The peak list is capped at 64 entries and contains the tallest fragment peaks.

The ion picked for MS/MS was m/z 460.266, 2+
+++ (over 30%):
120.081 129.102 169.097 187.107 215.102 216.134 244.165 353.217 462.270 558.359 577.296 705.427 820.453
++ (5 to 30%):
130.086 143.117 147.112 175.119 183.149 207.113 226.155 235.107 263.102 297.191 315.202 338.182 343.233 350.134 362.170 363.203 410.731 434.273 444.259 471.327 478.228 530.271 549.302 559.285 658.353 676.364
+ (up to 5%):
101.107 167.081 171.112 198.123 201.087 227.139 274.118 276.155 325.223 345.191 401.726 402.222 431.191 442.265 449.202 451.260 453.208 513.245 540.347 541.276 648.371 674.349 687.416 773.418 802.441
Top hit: VDFSKVPK
Reliability: near certain, 99%
Calculated mass: 918.5175 Da
Species: Homo sapiens
Order taken from the database: none
Interpreted peaks: 101.11 is imm K, 120.08 is imm F, 129.10 is y1-H2O, 130.09 is y1-NH3, 147.11 is y1, 187.11 is a2, 198.12 is int SK-H2O, 207.11 is int FS-CO, 215.10 is b2, 216.13 is int SK, 226.16 is y2-H2O, 227.14 is y2-NH3, 235.11 is int FS, 244.17 is y2, 263.10 is int DF, 297.19 is int SKV-H2O, 315.20 is int SKV, 325.22 is y3-H2O, 343.23 is y3, 345.19 is int FSK-H2O, 350.13 is int DFS, 353.22 is y6²⁺, 362.17 is b3, 363.20 is int FSK, 401.73 is y7-H2O²⁺, 402.22 is y7-NH3²⁺, 410.73 is y7²⁺, 431.19 is b4-H2O, 449.20 is b4, 451.26 is precursor-H2O²⁺, 462.27 is int FSKV, 471.33 is y4, 478.23 is int DFSK, 540.35 is y5-H2O, 549.30 is a5, 558.36 is y5, 559.29 is b5-H2O, 577.30 is b5, 648.37 is a6, 658.35 is b6-H2O, 676.36 is b6, 687.42 is y6-H2O, 705.43 is y6, 773.42 is b7, 802.44 is y7-H2O, 820.45 is y7

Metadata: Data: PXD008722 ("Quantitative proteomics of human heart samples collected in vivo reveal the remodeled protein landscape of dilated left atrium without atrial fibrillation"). The sample material stems from Homo sapiens. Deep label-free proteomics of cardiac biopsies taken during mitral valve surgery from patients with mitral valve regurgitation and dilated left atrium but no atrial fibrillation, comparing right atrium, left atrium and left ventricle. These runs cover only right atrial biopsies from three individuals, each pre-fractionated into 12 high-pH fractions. Sample conditions: material: right atrium biopsy; clinical group: mitral valve regurgitation; fraction: 2. Peptides were produced with trypsin as the protease. The spectra come from Q Exactive, and fragmentation was by HCD.